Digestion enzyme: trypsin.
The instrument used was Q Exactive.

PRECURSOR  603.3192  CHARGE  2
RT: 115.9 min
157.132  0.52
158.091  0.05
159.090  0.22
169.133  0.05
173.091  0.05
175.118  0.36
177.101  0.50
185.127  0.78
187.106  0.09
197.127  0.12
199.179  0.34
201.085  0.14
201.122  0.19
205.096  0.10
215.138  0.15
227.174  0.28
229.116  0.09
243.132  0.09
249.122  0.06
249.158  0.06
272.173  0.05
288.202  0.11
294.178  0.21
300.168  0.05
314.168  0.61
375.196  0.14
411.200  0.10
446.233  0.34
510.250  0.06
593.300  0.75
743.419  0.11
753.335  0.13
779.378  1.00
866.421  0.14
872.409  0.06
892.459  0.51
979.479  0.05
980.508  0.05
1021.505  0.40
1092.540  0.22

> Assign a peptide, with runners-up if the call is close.
LAELWFAAER
Probability: 99%

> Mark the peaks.
ion	m/z
y1+	175.118
y3+	375.196
y4+	446.233
y5+	593.300
y6+	779.378
y7+	892.459
y8+	1021.505
y9+	1092.540
b2+	185.127
b3+	314.168
y1-NH3+	158.091
a2+	157.132
internal AE-CO	173.091
internal AE	201.085
internal EL-CO	215.138
internal EL	243.132
internal LW-CO	272.173
internal LW	300.168
W immonium	159.090

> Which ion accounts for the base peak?
Ion: y6+. m/z: 779.378. Corresponds to the last 6 residues (WFAAER), charge 1+.

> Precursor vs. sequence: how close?
By calculation the m/z is 603.3193, which means an error of -0.2 ppm.

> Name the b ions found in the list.
b2 and b3.

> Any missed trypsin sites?
Zero missed sites.